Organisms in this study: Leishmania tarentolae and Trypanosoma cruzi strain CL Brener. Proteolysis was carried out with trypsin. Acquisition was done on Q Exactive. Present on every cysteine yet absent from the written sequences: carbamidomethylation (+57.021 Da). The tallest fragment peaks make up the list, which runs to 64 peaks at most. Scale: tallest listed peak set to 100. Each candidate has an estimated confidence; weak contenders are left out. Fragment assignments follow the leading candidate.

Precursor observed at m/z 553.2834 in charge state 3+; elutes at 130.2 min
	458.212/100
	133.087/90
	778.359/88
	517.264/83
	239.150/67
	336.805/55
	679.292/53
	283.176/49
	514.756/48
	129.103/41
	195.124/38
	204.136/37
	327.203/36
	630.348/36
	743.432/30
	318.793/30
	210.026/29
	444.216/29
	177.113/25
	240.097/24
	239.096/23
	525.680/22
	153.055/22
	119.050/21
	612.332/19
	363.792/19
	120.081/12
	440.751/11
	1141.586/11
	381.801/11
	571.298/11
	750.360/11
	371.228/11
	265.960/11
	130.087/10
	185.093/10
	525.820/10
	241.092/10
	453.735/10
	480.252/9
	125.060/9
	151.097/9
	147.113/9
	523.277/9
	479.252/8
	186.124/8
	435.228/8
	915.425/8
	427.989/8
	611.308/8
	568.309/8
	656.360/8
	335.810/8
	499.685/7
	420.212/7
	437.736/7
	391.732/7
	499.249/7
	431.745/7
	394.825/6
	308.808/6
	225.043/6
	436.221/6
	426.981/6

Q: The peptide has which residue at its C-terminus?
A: That is lysine (K).

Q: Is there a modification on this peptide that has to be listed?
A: No modifications to list.

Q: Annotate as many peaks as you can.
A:
147.11 → y1 +K
204.14 → y2 +G
420.21 → y4 +SE
517.26 → y5 +P
630.35 → y6 +L
743.43 → y7 +L
440.75 → y8++ +H
679.29 → b5
778.36 → b6 +V
915.43 → b7 +H
458.21 → b7++
514.76 → b8++ +L
1141.59 → b9 +L
571.30 → b9++
129.10 → y1-H2O
130.09 → y1-NH3
186.12 → y2-H2O
499.25 → y5-H2O
612.33 → y6-H2O
431.75 → y8-H2O++
611.31 → b10-NH3++
750.36 → a6
185.09 → internal-PS
120.08 → immonium F

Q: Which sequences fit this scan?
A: MRDFEVHLLPSEGK
Estimated confidence: near certain, 99%

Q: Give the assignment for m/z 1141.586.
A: m/z 1141.586 is identified as b9, representing the first 9 residues (MRDFEVHLL), charge 1+.

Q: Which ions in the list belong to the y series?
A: y1, y2, y4, y5, y6, y7 and y8.

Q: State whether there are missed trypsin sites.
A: 1 skipped, after R2.